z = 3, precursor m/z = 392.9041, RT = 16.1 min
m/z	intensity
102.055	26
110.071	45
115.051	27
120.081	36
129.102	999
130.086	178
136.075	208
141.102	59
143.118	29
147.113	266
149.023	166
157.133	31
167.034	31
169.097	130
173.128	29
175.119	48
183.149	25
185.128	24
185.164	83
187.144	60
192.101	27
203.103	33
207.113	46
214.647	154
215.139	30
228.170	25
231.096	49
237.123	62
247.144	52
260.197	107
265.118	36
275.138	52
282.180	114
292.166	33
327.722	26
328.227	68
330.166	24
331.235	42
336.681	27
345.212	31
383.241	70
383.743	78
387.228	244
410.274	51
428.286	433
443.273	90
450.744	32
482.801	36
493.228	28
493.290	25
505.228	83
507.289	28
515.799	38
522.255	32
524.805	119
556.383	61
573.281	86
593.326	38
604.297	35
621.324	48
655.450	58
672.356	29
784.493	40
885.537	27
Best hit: KYTEVKPALK (confident, 99%)
Chemical formula: C55H93N13O15
Calculated monoisotopic mass: 1175.6914 Da
Precursor error: -0.8 ppm
Intensity explained: 80%
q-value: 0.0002
Observed mass: 1175.690 Da
Stretches of unproven order: none
Interpreted peaks: 147.11 y1 +K | 260.20 y2 +L | 331.24 y3 +A | 428.29 y4 +P | 214.65 y4++ | 556.38 y5 +K | 655.45 y6 +V | 328.23 y6++ | 784.49 y7 +E | 885.54 y8 +T | 443.27 y8++ | 524.81 y9++ +Y | 292.17 b2 +KY | 522.26 b4 +TE | 621.32 b5 +V | 515.80 b9++ | 129.10 y1-H2O | 130.09 y1-NH3 | 410.27 y4-H2O | 383.74 y7-H2O++ | 275.14 b2-NH3 | 505.23 b4-NH3 | 604.30 b5-NH3 | 450.74 b8-NH3++ | 507.29 b9-NH3++ | 593.33 a5 | 387.23 p-NH3+++ | 141.10 int. PA-CO | 157.13 int. AL-CO | 169.10 int. PA | 185.13 int. AL | 203.10 int. TE-CO | 228.17 int. VK | 231.10 int. TE | 237.12 int. YT-CO | 265.12 int. YT | 282.18 int. PAL | 330.17 int. TEV | 493.23 int. YTEV | 102.06 immonium E | 136.08 immonium Y

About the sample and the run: Origin (species): Arabidopsis thaliana. Arabidopsis seedlings carrying inducible VND7-VP16-GR, vector control, and seiv6 or seiv9 suppressor mutants were treated with dexamethasone or DMSO for 6 h. Ubiquitinated peptides were enriched and profiled to see how VND7 induction changes ubiquitination and how seiv mutations disturb it. The sample: material: seedling; treatment: dexamethasone (DEX); dose: 10 uM; time: 6 h; medium: Murashige and Skoog medium; extract: ubiquitin remnant (K-ε-GG) peptide immunoprecipitation. Proteins were cut into peptides with trypsin. Acquired on Q Exactive Plus with HCD.